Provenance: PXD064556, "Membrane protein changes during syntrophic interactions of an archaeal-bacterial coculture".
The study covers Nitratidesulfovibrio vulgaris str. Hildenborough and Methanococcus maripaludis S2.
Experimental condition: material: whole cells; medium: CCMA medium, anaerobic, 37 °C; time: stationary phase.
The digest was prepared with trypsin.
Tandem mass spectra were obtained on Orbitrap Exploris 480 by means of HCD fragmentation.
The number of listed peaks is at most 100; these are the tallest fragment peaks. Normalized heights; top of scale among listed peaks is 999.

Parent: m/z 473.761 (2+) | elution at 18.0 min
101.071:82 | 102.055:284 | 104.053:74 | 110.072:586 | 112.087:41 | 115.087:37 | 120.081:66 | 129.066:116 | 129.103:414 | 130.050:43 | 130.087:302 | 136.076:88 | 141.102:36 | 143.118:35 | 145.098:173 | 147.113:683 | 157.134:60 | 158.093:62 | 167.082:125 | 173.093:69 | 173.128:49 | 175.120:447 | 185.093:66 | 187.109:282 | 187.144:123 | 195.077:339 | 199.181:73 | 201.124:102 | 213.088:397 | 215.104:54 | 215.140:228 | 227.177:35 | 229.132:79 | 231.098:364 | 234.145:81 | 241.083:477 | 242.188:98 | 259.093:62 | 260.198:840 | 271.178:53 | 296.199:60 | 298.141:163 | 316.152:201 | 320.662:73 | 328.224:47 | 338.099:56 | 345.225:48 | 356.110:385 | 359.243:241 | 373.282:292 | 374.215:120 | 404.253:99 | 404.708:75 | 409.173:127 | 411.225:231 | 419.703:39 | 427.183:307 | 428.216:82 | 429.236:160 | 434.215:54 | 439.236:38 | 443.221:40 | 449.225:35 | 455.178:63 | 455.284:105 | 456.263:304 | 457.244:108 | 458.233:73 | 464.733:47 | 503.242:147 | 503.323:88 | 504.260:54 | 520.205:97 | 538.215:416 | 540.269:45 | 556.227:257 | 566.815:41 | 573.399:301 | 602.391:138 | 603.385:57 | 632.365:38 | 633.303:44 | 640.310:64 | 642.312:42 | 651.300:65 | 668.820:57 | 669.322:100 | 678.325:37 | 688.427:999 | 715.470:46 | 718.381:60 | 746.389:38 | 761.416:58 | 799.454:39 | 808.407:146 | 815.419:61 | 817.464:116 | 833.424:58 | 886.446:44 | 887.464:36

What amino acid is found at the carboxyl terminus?
Residue: lysine (K).

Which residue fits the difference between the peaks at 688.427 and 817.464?
Subtraction gives 129.037, which matches the residue mass of glutamate (E) (129.043).

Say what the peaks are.
mz,ion
147.113,y1
260.198,y2
373.282,y3
573.399,y5
688.427,y6
817.464,y7
259.093,b2
129.103,y1-H2O
130.087,y1-NH3
242.188,y2-H2O
799.454,y7-H2O
241.083,b2-H2O
356.110,b3-H2O
455.178,b4-H2O
556.227,b5-H2O
102.055,a1
231.098,a2
298.141,int(DVT-H2O)
316.152,int(DVT)
328.224,int(TII)
429.236,int(DVTI)

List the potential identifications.
1) EEDVTIIK, probability 0.99

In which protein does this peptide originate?
Oxidoreductase, 2-nitropropane dioxygenase family (DVU_2064, Q72AD3, Nitratidesulfovibrio vulgaris), residues 265 to 272.